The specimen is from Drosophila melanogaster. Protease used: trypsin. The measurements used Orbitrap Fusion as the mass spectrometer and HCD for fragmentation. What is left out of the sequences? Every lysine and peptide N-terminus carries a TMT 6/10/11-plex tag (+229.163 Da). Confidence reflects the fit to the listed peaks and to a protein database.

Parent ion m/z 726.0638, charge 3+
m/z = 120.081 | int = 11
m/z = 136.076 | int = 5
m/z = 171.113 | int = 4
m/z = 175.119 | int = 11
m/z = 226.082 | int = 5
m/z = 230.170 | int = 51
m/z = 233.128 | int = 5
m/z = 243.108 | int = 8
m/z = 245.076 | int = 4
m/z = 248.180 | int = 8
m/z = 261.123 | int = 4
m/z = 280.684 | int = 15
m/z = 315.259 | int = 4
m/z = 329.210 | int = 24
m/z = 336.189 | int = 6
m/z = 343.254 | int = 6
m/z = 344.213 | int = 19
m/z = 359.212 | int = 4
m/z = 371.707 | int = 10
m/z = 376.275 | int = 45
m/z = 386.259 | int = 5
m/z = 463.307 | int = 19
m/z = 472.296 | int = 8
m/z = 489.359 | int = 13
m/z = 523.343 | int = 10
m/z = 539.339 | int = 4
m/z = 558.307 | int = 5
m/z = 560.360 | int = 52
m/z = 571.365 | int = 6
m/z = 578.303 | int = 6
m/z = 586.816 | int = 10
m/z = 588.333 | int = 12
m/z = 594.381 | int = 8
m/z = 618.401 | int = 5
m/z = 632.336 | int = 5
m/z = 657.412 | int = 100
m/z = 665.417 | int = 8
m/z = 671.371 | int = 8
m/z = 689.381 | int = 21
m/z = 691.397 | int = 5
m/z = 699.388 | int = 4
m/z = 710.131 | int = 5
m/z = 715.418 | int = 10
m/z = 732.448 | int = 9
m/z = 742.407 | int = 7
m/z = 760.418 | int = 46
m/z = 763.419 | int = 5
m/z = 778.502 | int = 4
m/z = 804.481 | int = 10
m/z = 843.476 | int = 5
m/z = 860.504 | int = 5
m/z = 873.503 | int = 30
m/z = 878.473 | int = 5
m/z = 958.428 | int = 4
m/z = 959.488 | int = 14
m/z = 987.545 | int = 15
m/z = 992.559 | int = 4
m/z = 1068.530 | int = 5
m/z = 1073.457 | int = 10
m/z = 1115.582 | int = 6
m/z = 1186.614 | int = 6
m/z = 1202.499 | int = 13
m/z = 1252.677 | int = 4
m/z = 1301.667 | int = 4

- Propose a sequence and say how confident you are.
  NPFTALNQGEAFPPSK
P(correct): 99%
Alternatives: none found

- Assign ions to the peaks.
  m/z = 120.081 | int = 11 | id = imm F
m/z = 136.076 | int = 5 | id = ?
m/z = 171.113 | int = 4 | id = ?
m/z = 175.119 | int = 11 | id = ?
m/z = 226.082 | int = 5 | id = ?
m/z = 230.170 | int = 51 | id = tag ion
m/z = 233.128 | int = 5 | id = ?
m/z = 243.108 | int = 8 | id = internal NQ
m/z = 245.076 | int = 4 | id = ?
m/z = 248.180 | int = 8 | id = ?
m/z = 261.123 | int = 4 | id = ?
m/z = 280.684 | int = 15 | id = y_3++
m/z = 315.259 | int = 4 | id = ?
m/z = 329.210 | int = 24 | id = y_4++
m/z = 336.189 | int = 6 | id = ?
m/z = 343.254 | int = 6 | id = ?
m/z = 344.213 | int = 19 | id = b_1
m/z = 359.212 | int = 4 | id = ?
m/z = 371.707 | int = 10 | id = ?
m/z = 376.275 | int = 45 | id = y_1
m/z = 386.259 | int = 5 | id = ?
m/z = 463.307 | int = 19 | id = y_2
m/z = 472.296 | int = 8 | id = ?
m/z = 489.359 | int = 13 | id = ?
m/z = 523.343 | int = 10 | id = ?
m/z = 539.339 | int = 4 | id = ?
m/z = 558.307 | int = 5 | id = ?
m/z = 560.360 | int = 52 | id = y_3
m/z = 571.365 | int = 6 | id = ?
m/z = 578.303 | int = 6 | id = ?
m/z = 586.816 | int = 10 | id = y_9-NH3++
m/z = 588.333 | int = 12 | id = b_3
m/z = 594.381 | int = 8 | id = ?
m/z = 618.401 | int = 5 | id = ?
m/z = 632.336 | int = 5 | id = ?
m/z = 657.412 | int = 100 | id = y_4
m/z = 665.417 | int = 8 | id = ?
m/z = 671.371 | int = 8 | id = b_4-H2O
m/z = 689.381 | int = 21 | id = b_4
m/z = 691.397 | int = 5 | id = ?
m/z = 699.388 | int = 4 | id = ?
m/z = 710.131 | int = 5 | id = ?
m/z = 715.418 | int = 10 | id = ?
m/z = 732.448 | int = 9 | id = ?
m/z = 742.407 | int = 7 | id = b_5-H2O
m/z = 760.418 | int = 46 | id = b_5
m/z = 763.419 | int = 5 | id = ?
m/z = 778.502 | int = 4 | id = ?
m/z = 804.481 | int = 10 | id = y_5
m/z = 843.476 | int = 5 | id = ?
m/z = 860.504 | int = 5 | id = ?
m/z = 873.503 | int = 30 | id = b_6
m/z = 878.473 | int = 5 | id = ?
m/z = 958.428 | int = 4 | id = ?
m/z = 959.488 | int = 14 | id = ?
m/z = 987.545 | int = 15 | id = b_7
m/z = 992.559 | int = 4 | id = ?
m/z = 1068.530 | int = 5 | id = ?
m/z = 1073.457 | int = 10 | id = ?
m/z = 1115.582 | int = 6 | id = ?
m/z = 1186.614 | int = 6 | id = ?
m/z = 1202.499 | int = 13 | id = ?
m/z = 1252.677 | int = 4 | id = ?
m/z = 1301.667 | int = 4 | id = b_10

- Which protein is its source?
  RE55542p (yellow-e, Q9VFV1), residues 462 to 477.

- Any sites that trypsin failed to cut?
  None present.